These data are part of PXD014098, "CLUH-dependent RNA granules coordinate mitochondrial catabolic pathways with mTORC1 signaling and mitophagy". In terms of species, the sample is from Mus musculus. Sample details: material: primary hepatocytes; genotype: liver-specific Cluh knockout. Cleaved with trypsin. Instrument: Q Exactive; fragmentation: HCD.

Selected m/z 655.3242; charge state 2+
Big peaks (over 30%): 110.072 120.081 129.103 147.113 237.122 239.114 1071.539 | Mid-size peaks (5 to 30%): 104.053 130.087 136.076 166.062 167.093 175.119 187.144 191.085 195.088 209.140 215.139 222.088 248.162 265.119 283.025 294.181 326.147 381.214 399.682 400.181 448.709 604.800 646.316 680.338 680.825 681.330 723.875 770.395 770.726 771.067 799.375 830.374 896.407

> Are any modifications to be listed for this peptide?
Yes. Present: deamidation on Q5.

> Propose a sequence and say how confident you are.
  THSDQ[+0.9840]FLVSFK 95%

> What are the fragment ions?
m/z 110.07: Imm-H
m/z 120.08: Imm-F
m/z 129.10: y1-H2O
m/z 130.09: y1-NH3
m/z 147.11: y1
m/z 239.11: b2
m/z 294.18: y2
m/z 326.15: b3
m/z 381.21: y3
m/z 604.80: y10++
m/z 646.32: prec-H2O++
m/z 830.37: b7
m/z 1071.54: y9

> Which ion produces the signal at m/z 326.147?
The peak at m/z 326.147 is b3: the first 3 residues (THS), charge 1+.